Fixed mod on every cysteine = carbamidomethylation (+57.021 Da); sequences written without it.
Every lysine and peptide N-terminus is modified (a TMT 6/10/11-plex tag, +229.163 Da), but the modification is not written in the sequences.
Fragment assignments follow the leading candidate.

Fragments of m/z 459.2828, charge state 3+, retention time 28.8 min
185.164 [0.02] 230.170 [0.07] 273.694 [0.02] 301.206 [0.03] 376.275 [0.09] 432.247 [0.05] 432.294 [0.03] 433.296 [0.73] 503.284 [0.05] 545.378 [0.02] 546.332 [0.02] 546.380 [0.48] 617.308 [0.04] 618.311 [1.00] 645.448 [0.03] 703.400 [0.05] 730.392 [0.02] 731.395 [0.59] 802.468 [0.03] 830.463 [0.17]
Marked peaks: 376.275 is y1 +K, 433.296 is y2 +G, 546.380 is y3 +L, 273.694 is y3 2+, 645.448 is y4 +V, 301.206 is b1 +A, 432.247 is b2 +M, 503.284 is b3 +A, 618.311 is b4 +D, 731.395 is b5 +L, 830.463 is b6 +V, 703.400 is a5, 802.468 is a6, 230.170 is tag ion
Likeliest peptide: AMADLVLGK
Assignment confidence: 99%
Monoisotopic mass: 1374.8311 Da | Error: -3.3 ppm | Intensity explained: 96% | Protein: FAD-dependent oxidoreductase 2 FAD-binding domain-containing protein (CTHT_0020680, G0S3E1) | Location: 560-568 | Protein's organism: Chaetomium thermophilum | Observed mass: 1374.827 Da | Order taken from the database: none

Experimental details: Material from Thermochaetoides thermophila was analysed. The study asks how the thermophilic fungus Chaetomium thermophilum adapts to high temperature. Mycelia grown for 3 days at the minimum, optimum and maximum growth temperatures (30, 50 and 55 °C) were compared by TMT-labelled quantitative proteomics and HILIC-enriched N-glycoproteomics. Conditions of this sample: strain: CGMCC 3.17990; material: mycelium; medium: CCM medium; time: 3 days growth; temperature: 30, 50 and 55 °C mixed in one TMT set; fraction: 16. The peptides result from digestion with trypsin. Spectra were recorded on Q Exactive Plus using HCD fragmentation.